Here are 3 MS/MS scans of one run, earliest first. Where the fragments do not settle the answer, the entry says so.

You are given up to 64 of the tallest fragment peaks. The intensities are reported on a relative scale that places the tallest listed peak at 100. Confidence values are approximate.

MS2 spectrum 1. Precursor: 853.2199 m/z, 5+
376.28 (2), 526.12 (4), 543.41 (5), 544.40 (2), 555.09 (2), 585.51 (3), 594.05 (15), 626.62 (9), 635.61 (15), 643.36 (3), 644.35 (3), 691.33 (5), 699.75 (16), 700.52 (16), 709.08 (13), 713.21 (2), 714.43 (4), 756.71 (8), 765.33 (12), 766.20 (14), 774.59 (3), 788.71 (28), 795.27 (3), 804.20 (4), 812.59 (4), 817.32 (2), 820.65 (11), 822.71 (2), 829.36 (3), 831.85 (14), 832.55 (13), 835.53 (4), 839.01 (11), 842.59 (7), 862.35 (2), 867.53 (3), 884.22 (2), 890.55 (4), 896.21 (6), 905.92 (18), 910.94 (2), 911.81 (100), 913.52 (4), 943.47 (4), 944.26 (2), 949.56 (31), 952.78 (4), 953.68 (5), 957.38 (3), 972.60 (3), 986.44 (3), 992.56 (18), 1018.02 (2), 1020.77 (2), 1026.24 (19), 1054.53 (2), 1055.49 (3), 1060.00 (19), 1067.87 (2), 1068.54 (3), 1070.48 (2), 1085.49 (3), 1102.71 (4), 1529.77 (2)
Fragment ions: 376.28: y1 +K[+229.1629] | 788.71: y10++ | 831.85: y11++ +S | 911.81: y21+++ | 949.56: y22+++ +L | 992.56: y23+++ +E | 1026.24: y24+++ +T | 643.36: b4 | 714.43: b5 +A | 829.36: b6 +D | 957.38: b7 +Q | 1085.49: b8 +Q | 594.05: b9++ +T | 709.08: b11++ +TE | 1529.77: b12 +L | 765.33: b12++
Rank 1: [+229.1629]-QADVADQQTTELPAENGETENQSPASEEEK[+229.1629]EAK[+229.1629] picked at isotope +1
Confidence: 35%
Alternative assignments: [+229.1629]-QADVADQQTTELPAENGETEN[+0.9840]QSPASEEEK[+229.1629]EAK[+229.1629], probability 25%; [+229.1629]-QADVADQQTTELPAEN[+0.9840]GETENQSPASEEEK[+229.1629]EAK[+229.1629], probability 25%

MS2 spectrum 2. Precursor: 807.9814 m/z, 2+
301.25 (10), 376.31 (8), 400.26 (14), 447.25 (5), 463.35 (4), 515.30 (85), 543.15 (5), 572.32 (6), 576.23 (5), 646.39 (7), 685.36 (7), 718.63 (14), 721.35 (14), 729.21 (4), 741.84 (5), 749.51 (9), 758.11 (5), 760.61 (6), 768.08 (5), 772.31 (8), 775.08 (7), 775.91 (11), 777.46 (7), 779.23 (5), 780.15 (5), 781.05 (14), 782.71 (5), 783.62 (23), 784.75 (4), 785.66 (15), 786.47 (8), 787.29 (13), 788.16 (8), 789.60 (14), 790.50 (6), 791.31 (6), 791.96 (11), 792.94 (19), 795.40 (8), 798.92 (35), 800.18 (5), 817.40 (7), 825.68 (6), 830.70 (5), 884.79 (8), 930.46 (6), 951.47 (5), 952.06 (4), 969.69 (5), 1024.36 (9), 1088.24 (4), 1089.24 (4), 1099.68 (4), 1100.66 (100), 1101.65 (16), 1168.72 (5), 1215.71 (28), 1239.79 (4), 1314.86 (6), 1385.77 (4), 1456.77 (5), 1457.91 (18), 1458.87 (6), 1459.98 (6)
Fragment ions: 376.31: y1 +K[+229.1629] | 447.25: y2 +A | 646.39: y4 +AQ | 760.61: y5 +N | 817.40: y6 +G | 1100.66: y9 +GLL | 1215.71: y10 +N[+0.9840] | 1314.86: y11 +V | 301.25: b1 +[+229.1629]-A | 400.26: b2 +V | 515.30: b3 +N[+0.9840] | 572.32: b4 +G | 685.36: b5 +L | 969.69: b8 +LGN | 1168.72: b10 +AQ | 1239.79: b11 +A | 951.47: b8-H2O | 798.92: p-H2O++ | 1101.65: y9 isotope
Rank 1: [+229.1629]-AVN[+0.9840]GLLGNAQAK[+229.1629]
Confidence: 99%
Precursor mass error: -1.5 ppm; Intensity explained: 50%; Bonds covered: 10 of 11; Protein's organism: Mus musculus

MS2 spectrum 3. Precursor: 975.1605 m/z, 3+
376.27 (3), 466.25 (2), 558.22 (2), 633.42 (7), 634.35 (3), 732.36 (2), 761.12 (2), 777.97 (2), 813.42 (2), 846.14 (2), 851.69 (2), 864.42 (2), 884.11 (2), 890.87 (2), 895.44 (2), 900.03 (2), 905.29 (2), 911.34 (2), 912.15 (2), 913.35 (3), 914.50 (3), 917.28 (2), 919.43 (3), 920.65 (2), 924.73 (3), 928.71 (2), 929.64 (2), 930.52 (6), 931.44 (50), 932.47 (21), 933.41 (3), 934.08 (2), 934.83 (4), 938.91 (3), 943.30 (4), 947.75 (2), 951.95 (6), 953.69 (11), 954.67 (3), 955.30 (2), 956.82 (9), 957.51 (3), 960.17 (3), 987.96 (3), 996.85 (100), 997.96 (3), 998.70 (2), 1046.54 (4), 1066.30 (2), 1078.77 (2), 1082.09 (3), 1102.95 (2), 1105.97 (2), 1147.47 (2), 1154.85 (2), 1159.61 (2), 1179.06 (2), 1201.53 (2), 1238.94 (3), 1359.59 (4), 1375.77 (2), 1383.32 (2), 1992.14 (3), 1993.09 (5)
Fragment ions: 376.27: y1 +K[+229.1629] | 1992.14: y16 | 996.85: y16++ | 931.44: b8 | 953.69: b17++ | 914.50: b8-NH3 | 932.47: b8 isotope
Rank 1: [+229.1629]-ASSSAQAVPPSSC[+57.0215]DFSPGDLVWAK[+229.1629] picked at isotope +1
Confidence: 90%
Intensity explained: 54%; Bonds covered: 3 of 23; Protein's organism: Mus musculus

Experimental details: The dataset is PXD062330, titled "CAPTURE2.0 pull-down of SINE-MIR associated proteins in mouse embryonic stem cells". Sample species: Mus musculus. Conditions of this sample: strain: embryonic stem cells; material: cells; extract: CAPTURE2.0 biotin pull-down (biotinylated dCas9 with MIR-targeting sgRNAs). Protease used: trypsin. Instrument = Orbitrap Eclipse; fragmentation = CID. Expect fragment mass errors of up to 0.5 m/z.